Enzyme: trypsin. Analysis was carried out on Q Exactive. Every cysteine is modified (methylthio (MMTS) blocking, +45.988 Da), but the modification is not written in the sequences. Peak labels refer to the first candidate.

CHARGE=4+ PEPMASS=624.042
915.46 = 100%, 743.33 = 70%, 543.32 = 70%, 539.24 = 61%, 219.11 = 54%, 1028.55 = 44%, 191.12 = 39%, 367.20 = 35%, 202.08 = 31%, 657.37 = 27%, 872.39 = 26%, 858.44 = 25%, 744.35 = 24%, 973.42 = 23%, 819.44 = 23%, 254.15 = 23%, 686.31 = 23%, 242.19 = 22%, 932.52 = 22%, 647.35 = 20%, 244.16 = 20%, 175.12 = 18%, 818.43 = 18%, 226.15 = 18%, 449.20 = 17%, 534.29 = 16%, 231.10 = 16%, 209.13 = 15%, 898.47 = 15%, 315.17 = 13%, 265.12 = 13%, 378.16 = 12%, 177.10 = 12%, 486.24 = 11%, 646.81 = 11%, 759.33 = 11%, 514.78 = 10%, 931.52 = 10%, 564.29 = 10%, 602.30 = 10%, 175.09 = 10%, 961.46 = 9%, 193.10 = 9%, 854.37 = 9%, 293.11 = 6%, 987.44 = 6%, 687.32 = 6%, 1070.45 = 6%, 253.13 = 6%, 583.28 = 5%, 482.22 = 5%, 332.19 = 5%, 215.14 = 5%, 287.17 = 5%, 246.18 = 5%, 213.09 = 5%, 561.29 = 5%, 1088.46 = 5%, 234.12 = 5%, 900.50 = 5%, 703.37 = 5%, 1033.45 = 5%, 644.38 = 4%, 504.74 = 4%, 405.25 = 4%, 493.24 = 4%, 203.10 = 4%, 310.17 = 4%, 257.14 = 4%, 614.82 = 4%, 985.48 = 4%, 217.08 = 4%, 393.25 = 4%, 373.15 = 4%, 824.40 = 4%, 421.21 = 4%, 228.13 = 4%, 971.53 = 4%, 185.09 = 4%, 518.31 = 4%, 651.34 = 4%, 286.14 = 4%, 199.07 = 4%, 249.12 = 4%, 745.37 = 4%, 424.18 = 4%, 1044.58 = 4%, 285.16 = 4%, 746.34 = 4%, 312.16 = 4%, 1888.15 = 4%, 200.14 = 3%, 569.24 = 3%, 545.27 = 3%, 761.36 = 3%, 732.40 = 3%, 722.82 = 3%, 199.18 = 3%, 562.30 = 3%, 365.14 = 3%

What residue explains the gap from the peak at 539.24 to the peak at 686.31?
The residue mass of phenylalanine (F) is 147.07, which matches the gap of 147.07.

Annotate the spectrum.
242.19 [b(2)+]; 310.17 [y(2)+]; 367.20 [y(3)+]; 405.25 [b(3)+]; 421.21 [KYE internal]; 482.22 [y(4)+]; 534.29 [b(4)+]; 539.24 [y(5)+]; 564.29 [b(10)-H2O++]; 646.81 [b(11)++]; 686.31 [y(6)+]; 743.33 [y(7)+]; 854.37 [y(8)-H2O+]; 872.39 [y(8)+]; 971.53 [b(8)+]; 973.42 [y(9)+]; 1070.45 [y(10)-H2O+]; 1088.46 [y(10)+]

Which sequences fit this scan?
{"LKYEPKPDSSM[Oxidation]LDTEGFGDGYK": "99%"}